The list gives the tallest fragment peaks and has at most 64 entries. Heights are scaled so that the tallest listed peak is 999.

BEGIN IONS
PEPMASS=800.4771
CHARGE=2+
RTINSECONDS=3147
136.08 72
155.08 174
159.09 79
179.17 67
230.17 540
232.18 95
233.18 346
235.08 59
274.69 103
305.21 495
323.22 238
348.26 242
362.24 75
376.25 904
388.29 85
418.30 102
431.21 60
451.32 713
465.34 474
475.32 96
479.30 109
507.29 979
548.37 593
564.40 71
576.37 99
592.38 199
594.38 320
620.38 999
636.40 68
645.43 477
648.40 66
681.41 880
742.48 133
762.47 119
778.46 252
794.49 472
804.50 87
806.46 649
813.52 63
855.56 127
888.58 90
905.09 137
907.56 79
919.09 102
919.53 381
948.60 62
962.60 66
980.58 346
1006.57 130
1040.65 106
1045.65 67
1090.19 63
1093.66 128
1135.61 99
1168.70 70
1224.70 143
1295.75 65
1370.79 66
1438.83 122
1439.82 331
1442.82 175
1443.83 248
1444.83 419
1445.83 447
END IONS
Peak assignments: 451.32 y1; 594.38 y2; 681.41 y3; 794.49 y4; 980.58 y5; 1093.66 y6; 1224.70 y7; 376.25 b1; 507.29 b2; 620.38 b3; 806.46 b4; 919.53 b5; 1006.57 b6; 576.37 y2-H2O; 348.26 a1; 479.30 a2; 592.38 a3; 778.46 a4; 431.21 int MLW; 159.09 imm(W); 305.21 intact tag
Match: [+304.2071]-AMLWLSE[+14.0157]K[+304.2071]
How sure: 0.90
Could also be: none close
Mods: a TMTpro tag on the N-terminus, methylation on E7 and a TMTpro tag on K8
Molecular formula: C62[13C]14H124N12[15N]4O18S
Mass error: +2.8 ppm
Share of listed intensity explained: 55%
Backbone bonds with an ion: 7 of 7
Taxon: Homo sapiens
Stretches of unproven order: none

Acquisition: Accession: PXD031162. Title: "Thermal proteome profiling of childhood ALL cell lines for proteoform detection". The biological source of the sample is Homo sapiens. Sample details: material: cells; health: childhood B cell precursor acute lymphoblastic leukemia; extract: soluble protein after heat treatment; fraction: 56. Digestion of the proteins employed trypsin. The measurements used Q Exactive HF as the mass spectrometer and HCD for fragmentation.